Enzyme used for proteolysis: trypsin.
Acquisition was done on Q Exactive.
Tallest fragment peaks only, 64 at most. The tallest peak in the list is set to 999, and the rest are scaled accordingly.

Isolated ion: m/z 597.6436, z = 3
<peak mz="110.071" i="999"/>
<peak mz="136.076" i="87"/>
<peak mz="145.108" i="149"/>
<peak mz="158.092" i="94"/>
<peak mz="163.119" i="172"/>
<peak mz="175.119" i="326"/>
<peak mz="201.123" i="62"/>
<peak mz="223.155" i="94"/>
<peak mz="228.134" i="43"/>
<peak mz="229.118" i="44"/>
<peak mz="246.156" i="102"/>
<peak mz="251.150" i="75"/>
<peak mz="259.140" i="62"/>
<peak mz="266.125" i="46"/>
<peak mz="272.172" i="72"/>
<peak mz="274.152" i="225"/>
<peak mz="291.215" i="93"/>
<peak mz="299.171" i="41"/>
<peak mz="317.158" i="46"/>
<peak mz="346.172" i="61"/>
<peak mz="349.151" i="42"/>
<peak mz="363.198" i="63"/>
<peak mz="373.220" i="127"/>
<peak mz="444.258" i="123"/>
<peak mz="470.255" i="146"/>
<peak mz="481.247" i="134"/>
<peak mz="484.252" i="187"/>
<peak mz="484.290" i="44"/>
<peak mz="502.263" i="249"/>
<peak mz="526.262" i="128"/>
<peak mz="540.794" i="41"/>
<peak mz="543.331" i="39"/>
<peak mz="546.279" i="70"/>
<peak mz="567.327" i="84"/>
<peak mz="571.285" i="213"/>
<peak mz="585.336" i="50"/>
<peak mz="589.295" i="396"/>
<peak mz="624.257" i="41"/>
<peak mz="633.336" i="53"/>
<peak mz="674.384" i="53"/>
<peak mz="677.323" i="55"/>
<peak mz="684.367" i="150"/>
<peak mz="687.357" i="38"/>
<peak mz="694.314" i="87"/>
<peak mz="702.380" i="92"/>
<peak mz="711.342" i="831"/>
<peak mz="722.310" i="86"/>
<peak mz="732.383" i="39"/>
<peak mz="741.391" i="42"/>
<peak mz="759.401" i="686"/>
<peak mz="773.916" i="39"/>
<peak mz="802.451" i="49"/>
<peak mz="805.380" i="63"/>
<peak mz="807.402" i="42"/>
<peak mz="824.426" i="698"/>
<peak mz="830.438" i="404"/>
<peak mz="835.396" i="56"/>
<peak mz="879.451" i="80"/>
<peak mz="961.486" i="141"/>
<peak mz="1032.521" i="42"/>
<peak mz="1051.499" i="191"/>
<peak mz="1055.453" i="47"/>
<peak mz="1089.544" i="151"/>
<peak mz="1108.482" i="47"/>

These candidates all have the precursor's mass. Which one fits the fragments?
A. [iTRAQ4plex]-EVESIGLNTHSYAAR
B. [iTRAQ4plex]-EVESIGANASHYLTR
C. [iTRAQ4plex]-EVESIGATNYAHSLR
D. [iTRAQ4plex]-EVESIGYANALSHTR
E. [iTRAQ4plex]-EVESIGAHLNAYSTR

E, that is, [iTRAQ4plex]-EVESIGAHLNAYSTR. How many b and y ions match? 11 for A, 12 for B, 12 for C, 10 for D and 19 for E.

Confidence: 99%
Fragment assignments: 175.12 y1, 363.20 y3, 526.26 y4, 711.34 y6, 824.43 y7, 961.49 y8, 481.25 y8++, 1032.52 y9, 1089.54 y10, 274.15 b1, 373.22 b2, 502.26 b3, 589.30 b4, 702.38 b5, 759.40 b6, 830.44 b7, 484.25 b8++, 540.79 b9++, 633.34 b11++, 158.09 y1-NH3, 259.14 y2-NH3, 346.17 y3-NH3, 694.31 y6-NH3, 807.40 y7-NH3, 571.29 b4-H2O, 684.37 b5-H2O, 741.39 b6-H2O, 246.16 a1, 674.38 a5, 201.12 int(SI), 223.16 int(HL-CO), 228.13 int(LN), 229.12 int(VE), 251.15 int(HL), 266.13 int(GAH), 299.17 int(LNA), 349.15 int(NAY), 110.07 imm. H, 136.08 imm. Y, 145.11 intact tag